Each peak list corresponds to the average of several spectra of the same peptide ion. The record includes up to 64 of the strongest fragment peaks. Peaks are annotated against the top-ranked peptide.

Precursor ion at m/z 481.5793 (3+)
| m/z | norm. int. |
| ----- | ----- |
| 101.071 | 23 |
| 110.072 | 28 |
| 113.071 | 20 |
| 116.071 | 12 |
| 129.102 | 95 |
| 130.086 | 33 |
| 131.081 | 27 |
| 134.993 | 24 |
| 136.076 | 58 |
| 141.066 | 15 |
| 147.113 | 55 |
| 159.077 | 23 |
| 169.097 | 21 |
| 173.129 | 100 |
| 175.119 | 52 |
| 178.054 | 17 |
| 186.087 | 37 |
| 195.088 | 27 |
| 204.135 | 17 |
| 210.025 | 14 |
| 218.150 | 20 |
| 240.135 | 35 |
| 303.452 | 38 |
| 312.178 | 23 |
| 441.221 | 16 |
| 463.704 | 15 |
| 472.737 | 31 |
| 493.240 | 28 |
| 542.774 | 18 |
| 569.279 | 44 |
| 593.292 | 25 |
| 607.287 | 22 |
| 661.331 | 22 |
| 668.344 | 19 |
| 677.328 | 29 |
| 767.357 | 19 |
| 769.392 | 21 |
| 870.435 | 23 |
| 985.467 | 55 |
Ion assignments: 101.071 (immonium Q), 110.072 (immonium H), 131.081 (a2+), 141.066 (b2-H2O+), 159.077 (b2+), 175.119 (y1+), 240.135 (b3-H2O+), 312.178 (y2+), 441.221 (y3+), 493.240 (y8++), 542.774 (y9++), 569.279 (y4+), 593.292 (y10++), 668.344 (y5+), 769.392 (y6+), 870.435 (y7+), 985.467 (y8+)
First choice: GTVTVDTTVQEHR, firm
Calculated monoisotopic mass: 1441.7161 Da; Matched intensity: 40%; Cleavages seen: 11 of 12

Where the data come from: Material from Escherichia coli was analysed. Fragment ions were generated by HCD.